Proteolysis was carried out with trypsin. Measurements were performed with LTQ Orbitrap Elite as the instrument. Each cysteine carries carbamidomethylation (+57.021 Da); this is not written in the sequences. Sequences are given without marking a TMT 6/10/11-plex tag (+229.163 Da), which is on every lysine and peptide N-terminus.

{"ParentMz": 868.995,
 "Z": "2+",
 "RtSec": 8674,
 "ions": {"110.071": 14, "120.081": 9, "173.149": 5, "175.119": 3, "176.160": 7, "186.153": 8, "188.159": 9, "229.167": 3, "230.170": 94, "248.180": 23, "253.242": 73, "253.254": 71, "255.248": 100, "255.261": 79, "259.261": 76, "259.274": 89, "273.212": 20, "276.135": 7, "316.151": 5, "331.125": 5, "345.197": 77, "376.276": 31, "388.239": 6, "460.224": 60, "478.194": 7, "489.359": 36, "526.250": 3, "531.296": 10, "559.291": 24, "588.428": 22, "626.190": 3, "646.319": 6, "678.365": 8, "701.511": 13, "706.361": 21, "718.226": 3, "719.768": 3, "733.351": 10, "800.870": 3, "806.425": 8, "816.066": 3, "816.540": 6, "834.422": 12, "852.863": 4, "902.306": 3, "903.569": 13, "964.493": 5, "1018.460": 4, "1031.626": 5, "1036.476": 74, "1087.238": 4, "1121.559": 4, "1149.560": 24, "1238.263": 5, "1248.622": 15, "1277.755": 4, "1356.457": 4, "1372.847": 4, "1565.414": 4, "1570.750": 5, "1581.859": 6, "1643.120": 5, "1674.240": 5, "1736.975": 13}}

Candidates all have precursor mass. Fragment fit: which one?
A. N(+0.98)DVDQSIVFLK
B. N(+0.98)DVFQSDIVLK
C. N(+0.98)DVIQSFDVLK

B, peptide N(+0.98)DVFQSDIVLK. The number of matched b and y ions is 7 for A, 16 for B and 9 for C.

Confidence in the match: 0.99
Ion assignments: {"120.08": "Imm-F", "230.17": "cleaved tag", "316.15": "internal-SDI", "331.13": "internal-QSD", "345.20": "b1", "376.28": "y1", "460.22": "b2", "478.19": "internal-FQSD", "489.36": "y2", "531.30": "a3", "559.29": "b3", "588.43": "y3", "678.37": "a4", "701.51": "y4", "706.36": "b4", "806.43": "a5", "816.54": "y5", "834.42": "b5", "903.57": "y6", "1018.46": "b7-H2O", "1031.63": "y7", "1036.48": "b7", "1121.56": "a8", "1149.56": "b8", "1248.62": "b9", "1277.76": "y9", "1736.98": "parent"}